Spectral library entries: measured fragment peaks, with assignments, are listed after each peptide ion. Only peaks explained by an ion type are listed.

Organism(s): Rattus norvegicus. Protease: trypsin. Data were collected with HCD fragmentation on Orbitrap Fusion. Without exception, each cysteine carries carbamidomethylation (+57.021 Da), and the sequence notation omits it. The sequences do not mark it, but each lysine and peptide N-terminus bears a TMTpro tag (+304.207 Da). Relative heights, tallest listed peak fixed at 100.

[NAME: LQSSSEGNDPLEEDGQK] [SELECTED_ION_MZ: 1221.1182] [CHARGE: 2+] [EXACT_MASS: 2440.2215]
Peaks
m=1805.819 i=3.8 = b14
m=1505.736 i=7.0 = y11
m=1432.725 i=3.9 = b11
m=1334.678 i=5.1 = y9
m=1212.606 i=12.2 = parent-NH3++
m=1212.117 i=3.5 = parent-H2O++
m=1205.563 i=5.8 = b9-NH3
m=1204.577 i=4.3 = b9-H2O
m=1201.637 i=8.3 = y8-H2O
m=1107.560 i=10.2 = b8
m=1009.511 i=17.7 = y6
m=993.518 i=3.8 = b7
m=991.498 i=7.6 = y6-H2O
m=936.494 i=22.0 = b6
m=918.484 i=4.9 = b6-H2O
m=908.500 i=7.6 = a6
m=880.469 i=22.9 = y5
m=862.458 i=7.6 = y5-H2O
m=807.452 i=12.0 = b5
m=789.443 i=4.1 = b5-H2O
m=779.456 i=4.6 = a5
m=751.427 i=24.2 = y4
m=720.421 i=15.1 = b4
m=702.410 i=4.5 = b4-H2O
m=692.426 i=6.7 = a4
m=636.400 i=100.0 = y3
m=633.389 i=28.0 = b3
m=619.374 i=5.1 = y3-NH3
m=605.394 i=4.4 = a3
m=584.257 i=3.6 = int(PLEED)
m=579.378 i=10.0 = y2
m=562.352 i=4.5 = y2-NH3
m=546.357 i=43.2 = b2
m=518.362 i=7.6 = a2
m=451.320 i=64.6 = y1
m=418.298 i=82.9 = b1
m=390.304 i=27.2 = a1
m=340.187 i=5.5 = int(PLE)
m=305.214 i=45.1 = tag ion
END
Estimated confidence: high

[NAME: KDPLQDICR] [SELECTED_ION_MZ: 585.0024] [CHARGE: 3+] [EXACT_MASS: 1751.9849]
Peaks
m=1016.483 i=3.3 = y8
m=901.456 i=100.0 = y7
m=884.431 i=4.2 = y7-NH3
m=691.319 i=5.5 = y5
m=653.386 i=15.4 = b6++
m=567.313 i=3.2 = int(PLQDI)
m=563.260 i=6.2 = y4
m=531.844 i=5.7 = b4++
m=475.302 i=4.5 = b3++
m=454.229 i=10.5 = int(DPLQ)
m=448.234 i=52.2 = y3
m=426.775 i=59.2 = b2++
m=369.262 i=3.1 = b1++
m=357.177 i=3.8 = int(LQD)
m=339.202 i=4.7 = int(PLQ)
m=335.149 i=7.3 = y2
m=318.123 i=10.8 = y2-NH3
m=305.214 i=9.8 = tag ion
m=244.093 i=3.1 = int(QD)
m=211.144 i=2.8 = int(PL)
m=175.119 i=32.2 = y1
m=158.092 i=6.3 = y1-NH3
END
Estimated confidence: high

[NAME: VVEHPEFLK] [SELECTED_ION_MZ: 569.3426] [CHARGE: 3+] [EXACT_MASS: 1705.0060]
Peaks
m=937.568 i=13.5 = y5
m=840.515 i=13.5 = y4
m=822.505 i=3.7 = y4-H2O
m=769.453 i=23.2 = b4
m=741.458 i=17.3 = a4
m=711.472 i=37.7 = y3
m=632.394 i=100.0 = b3
m=604.399 i=12.5 = a3
m=572.313 i=4.1 = b7++ M+1
m=571.812 i=3.7 = b7++
m=564.404 i=35.7 = y2
m=529.313 i=3.2 = y6-H2O++ M+1
m=528.812 i=2.8 = y6-H2O++
m=503.351 i=43.2 = b2
m=498.278 i=16.0 = b6++
m=487.255 i=2.2 = int(PEFL)
m=475.356 i=3.0 = a2
m=469.287 i=5.8 = y5++
m=451.320 i=80.3 = y1
m=433.756 i=3.8 = b5++
m=404.283 i=61.3 = b1
m=385.230 i=32.6 = b4++
m=376.288 i=23.5 = a1
m=374.171 i=30.1 = int(PEF)
m=366.177 i=3.6 = int(VEH)
m=305.214 i=22.2 = tag ion
m=277.118 i=2.3 = int(EF)
m=267.109 i=7.9 = int(EH)
m=249.123 i=3.1 = int(EF-CO)
m=249.098 i=3.9 = int(EH-H2O)
m=239.114 i=2.1 = int(EH-CO)
m=235.119 i=6.6 = int(HP)
m=227.103 i=60.8 = int(PE)
m=199.108 i=45.0 = int(PE-CO)
m=120.081 i=7.6 = immonium F
END
Estimated confidence: high

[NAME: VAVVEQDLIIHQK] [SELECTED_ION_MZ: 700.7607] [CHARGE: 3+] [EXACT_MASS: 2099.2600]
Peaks
m=1385.836 i=5.7 = b10 M+1
m=1384.833 i=4.8 = b10
m=1272.754 i=8.5 = b9 M+1
m=1271.753 i=6.1 = b9
m=1158.667 i=27.7 = b8
m=1045.584 i=57.9 = b7
m=942.605 i=8.0 = y5
m=930.558 i=5.4 = b6
m=829.521 i=27.0 = y4
m=802.499 i=47.8 = b5
m=716.437 i=59.8 = y3
m=673.456 i=90.8 = b4
m=579.378 i=81.6 = y2
m=574.388 i=100.0 = b3
m=562.352 i=26.0 = y2-NH3
m=561.368 i=11.7 = y2-H2O
m=546.393 i=6.7 = a3
m=475.320 i=47.8 = b2
m=472.203 i=13.3 = int(VEQD)
m=451.320 i=91.0 = y1
m=415.264 i=6.5 = y4++
m=404.283 i=44.5 = b1
m=379.209 i=7.2 = int(IHQ)
m=376.288 i=16.5 = a1
m=373.135 i=22.5 = int(EQD)
m=358.722 i=48.7 = y3++
m=357.177 i=9.8 = int(VEQ)
m=355.125 i=27.0 = int(EQD-H2O)
m=305.215 i=35.5 = tag ion
m=266.125 i=10.9 = int(HQ)
m=258.109 i=5.8 = int(EQ)
m=251.150 i=15.4 = int(IH)
m=244.093 i=25.2 = int(QD)
m=240.098 i=15.6 = int(EQ-H2O)
m=229.118 i=12.5 = int(VE)
m=201.123 i=4.9 = int(VE-CO)
m=171.113 i=5.0 = int(AV)
END
Estimated confidence: high